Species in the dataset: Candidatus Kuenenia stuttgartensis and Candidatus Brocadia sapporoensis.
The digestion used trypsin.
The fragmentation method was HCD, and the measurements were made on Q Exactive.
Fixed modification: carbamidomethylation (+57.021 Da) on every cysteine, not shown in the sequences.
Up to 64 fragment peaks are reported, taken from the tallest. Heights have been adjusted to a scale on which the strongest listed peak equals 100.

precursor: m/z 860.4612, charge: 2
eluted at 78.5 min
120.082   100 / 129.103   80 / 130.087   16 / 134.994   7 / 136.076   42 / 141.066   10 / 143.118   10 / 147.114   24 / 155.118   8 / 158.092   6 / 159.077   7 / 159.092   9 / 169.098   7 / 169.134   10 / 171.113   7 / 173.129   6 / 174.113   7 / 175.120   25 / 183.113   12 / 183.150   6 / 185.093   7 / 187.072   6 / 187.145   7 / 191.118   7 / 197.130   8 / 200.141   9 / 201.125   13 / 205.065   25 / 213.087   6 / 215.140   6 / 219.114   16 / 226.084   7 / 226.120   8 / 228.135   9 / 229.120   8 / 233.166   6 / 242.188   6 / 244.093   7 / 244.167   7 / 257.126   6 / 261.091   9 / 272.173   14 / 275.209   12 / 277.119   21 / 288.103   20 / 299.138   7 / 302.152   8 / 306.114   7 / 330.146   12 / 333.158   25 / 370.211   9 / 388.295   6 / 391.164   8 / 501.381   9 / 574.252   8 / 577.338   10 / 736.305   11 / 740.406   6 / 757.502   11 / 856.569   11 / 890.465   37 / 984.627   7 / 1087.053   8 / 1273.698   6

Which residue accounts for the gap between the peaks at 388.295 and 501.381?
With a residue mass of 113.084, leucine or isoleucine (L/I) matches the gap of 113.086.

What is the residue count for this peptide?
Number of residues: 15.

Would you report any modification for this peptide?
Yes, it carries cyclisation to pyroglutamate on the N-terminus.

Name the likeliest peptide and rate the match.
[Gln->pyro-Glu]-QAFENYQVNAALLKK
P(correct): 99%
Competing matches: none found

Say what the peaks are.
147.114 is y1+, 275.209 is y2+, 388.295 is y3+, 501.381 is y4+, 757.502 is y7+, 856.569 is y8+, 984.627 is y9+, 330.146 is b3+, 736.305 is b6+, 129.103 is y1-H2O+, 130.087 is y1-NH3+, 302.152 is a3+, 257.126 is internal NAA, 370.211 is internal NAAL, 391.164 is internal FEN, 120.082 is imm(F), 136.076 is imm(Y)

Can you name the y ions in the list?
y1, y2, y3, y4, y7, y8 and y9.

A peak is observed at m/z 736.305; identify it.
Peak m/z 736.305 -> b6+: the first 6 residues (QAFENY), charge 1+.

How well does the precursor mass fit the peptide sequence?
Theoretical m/z 860.4569; mass error +5.0 ppm.

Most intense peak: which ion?
Assignment for m/z 120.082: imm(F), i.e. the immonium ion of phenylalanine.